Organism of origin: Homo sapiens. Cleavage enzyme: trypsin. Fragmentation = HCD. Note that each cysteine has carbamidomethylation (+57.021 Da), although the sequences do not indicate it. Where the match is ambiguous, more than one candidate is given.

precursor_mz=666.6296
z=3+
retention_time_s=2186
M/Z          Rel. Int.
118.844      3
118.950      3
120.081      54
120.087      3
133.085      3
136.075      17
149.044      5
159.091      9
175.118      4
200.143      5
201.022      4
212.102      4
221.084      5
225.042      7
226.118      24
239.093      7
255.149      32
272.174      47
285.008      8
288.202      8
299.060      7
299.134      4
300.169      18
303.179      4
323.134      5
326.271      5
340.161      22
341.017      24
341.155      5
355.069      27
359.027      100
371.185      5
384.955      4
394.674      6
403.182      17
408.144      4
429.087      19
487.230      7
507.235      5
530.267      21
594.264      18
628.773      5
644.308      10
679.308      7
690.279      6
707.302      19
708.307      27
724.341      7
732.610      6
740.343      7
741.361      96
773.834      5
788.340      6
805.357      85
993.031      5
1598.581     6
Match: WIYDEPQNFPNSGM(ox)QR
Certainty: 99%
Also possible: n/a
Modifications: oxidation on M14
Cleavages seen: 8 of 15
From protein: Uncharacterized protein C12orf50 (C12orf50, Q8NA57)
Protein positions: 292-307
Organism: Homo sapiens
Precursor neutral mass: 1996.867 Da
Residues the ladder does not order: W1-I2, Y3-E5, P6-F9, G13-M14
Explained peaks: y(1) +R (175.118), y(2) +Q (303.179), y(4) +GM(ox) (507.235), y(5) +S (594.264), y(6) +N (708.307), y(7) +P (805.357), y(7)^2+ (403.182), b(2) +WI (300.169), b(5) +YDE (707.302), y(5)-CH4SO (530.267), y(6)-CH4SO (644.308), y(7)-CH4SO (741.361), y(7)-NH3 (788.340), y(7)-CH4SO^2+ (371.185), y(7)-NH3^2+ (394.674), a(2) (272.174), a(5) (679.308), PNS internal (299.134), PQN internal (340.161), PQNF internal (487.230), immonium F (120.081), immonium Y (136.075), immonium W (159.091)